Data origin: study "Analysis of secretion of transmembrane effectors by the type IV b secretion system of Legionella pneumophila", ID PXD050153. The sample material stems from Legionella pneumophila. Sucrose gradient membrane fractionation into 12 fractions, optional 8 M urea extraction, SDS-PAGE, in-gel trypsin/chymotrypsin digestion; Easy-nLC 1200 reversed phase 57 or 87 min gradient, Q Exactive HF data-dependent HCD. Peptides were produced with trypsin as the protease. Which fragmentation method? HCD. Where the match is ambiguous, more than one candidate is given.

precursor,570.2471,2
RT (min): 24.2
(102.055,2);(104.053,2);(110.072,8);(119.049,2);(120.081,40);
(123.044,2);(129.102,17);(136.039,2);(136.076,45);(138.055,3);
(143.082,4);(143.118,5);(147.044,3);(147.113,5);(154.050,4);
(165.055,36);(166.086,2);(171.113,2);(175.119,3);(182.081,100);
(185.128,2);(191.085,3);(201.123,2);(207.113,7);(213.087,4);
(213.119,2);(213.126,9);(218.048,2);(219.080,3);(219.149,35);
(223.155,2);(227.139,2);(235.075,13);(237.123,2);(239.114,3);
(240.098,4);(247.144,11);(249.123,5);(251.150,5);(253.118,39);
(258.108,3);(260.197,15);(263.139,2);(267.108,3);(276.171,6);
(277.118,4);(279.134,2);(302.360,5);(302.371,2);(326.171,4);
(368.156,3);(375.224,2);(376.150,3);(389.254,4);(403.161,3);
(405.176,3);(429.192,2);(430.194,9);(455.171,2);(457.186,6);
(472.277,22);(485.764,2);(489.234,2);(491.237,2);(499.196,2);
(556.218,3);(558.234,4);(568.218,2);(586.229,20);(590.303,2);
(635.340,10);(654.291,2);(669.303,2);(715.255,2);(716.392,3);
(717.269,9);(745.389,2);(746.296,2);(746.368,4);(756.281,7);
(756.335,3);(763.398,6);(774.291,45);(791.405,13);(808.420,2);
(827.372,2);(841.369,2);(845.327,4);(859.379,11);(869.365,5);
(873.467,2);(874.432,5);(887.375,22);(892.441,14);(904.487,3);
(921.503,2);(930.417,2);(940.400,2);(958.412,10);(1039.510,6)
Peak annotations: 102.055 -> imm E, 104.053 -> imm M, 110.072 -> imm H, 136.076 -> imm Y, 143.118 -> internal-GI-28, 171.113 -> internal-GI, 182.081 -> y1, 185.128 -> internal-IA, 191.085 -> a2, 219.080 -> b2, 239.114 -> internal-TH, 253.118 -> y2, 267.108 -> internal-HE, 368.156 -> internal-THE, 429.192 -> a4, 455.171 -> internal-HEMG, 457.186 -> b4, 499.196 -> internal-MTHE, 558.234 -> a5, 568.218 -> b5-18, 586.229 -> b5, 717.269 -> b6, 746.296 -> a7, 756.281 -> b7-18, 774.291 -> b7, 859.379 -> a8, 869.365 -> b8-18, 887.375 -> b8, 930.417 -> a9, 940.400 -> b9-18, 958.412 -> b9
Potential peptides:
* SMTHEMGIAY - almost certain, 99%
Chemical formula: C48H74N12O16S2
Precursor mass error: +0.8 ppm
Share of listed intensity explained: 47%
Bond coverage: 7 of 9
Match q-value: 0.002
Cleavage: one end was not made by the enzyme